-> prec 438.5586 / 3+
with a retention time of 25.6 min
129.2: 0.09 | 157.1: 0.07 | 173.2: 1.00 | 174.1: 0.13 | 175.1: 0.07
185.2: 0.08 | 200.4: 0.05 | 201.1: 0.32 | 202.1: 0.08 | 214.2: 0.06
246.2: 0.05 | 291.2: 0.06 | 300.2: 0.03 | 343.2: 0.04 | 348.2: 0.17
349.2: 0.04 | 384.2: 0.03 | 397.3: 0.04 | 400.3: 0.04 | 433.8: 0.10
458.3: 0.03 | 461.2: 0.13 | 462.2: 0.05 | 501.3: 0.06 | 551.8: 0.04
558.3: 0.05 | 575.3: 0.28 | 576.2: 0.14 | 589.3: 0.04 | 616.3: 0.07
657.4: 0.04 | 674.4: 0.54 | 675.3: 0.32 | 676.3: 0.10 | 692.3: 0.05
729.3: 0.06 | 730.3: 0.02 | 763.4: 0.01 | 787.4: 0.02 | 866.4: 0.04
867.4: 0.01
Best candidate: SNFVHIDTGPAR (confidence 90%)
Modified residues: none
Elemental formula: C57H88N18O18
Intensity explained: 15%
Observed mass: 1312.654 Da
Residues whose order the peaks leave open: S1-N2, F3-V4, A11-R12
Peak labels:
129.2: 0.09 "unknown" | 157.1: 0.07 "y1-H2O" | 173.2: 1.00 "unknown" | 174.1: 0.13 "unknown" | 175.1: 0.07 "unknown"
185.2: 0.08 "b2-NH3" | 200.4: 0.05 "unknown" | 201.1: 0.32 "unknown" | 202.1: 0.08 "b2" | 214.2: 0.06 "unknown"
246.2: 0.05 "y2" | 291.2: 0.06 "unknown" | 300.2: 0.03 "unknown" | 343.2: 0.04 "y3" | 348.2: 0.17 "unknown"
349.2: 0.04 "unknown" | 384.2: 0.03 "unknown" | 397.3: 0.04 "unknown" | 400.3: 0.04 "y4" | 433.8: 0.10 "y8++"
458.3: 0.03 "unknown" | 461.2: 0.13 "unknown" | 462.2: 0.05 "unknown" | 501.3: 0.06 "y5" | 551.8: 0.04 "unknown"
558.3: 0.05 "unknown" | 575.3: 0.28 "unknown" | 576.2: 0.14 "unknown" | 589.3: 0.04 "unknown" | 616.3: 0.07 "y6"
657.4: 0.04 "unknown" | 674.4: 0.54 "unknown" | 675.3: 0.32 "unknown" | 676.3: 0.10 "unknown" | 692.3: 0.05 "unknown"
729.3: 0.06 "y7" | 730.3: 0.02 "y7 M+1" | 763.4: 0.01 "unknown" | 787.4: 0.02 "unknown" | 866.4: 0.04 "y8"
867.4: 0.01 "y8 M+1"

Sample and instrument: Protein digestion was performed with trypsin. Spectra were recorded on Orbitrap Fusion using HCD fragmentation. MS2 resolution: low (0.5 m/z tolerance).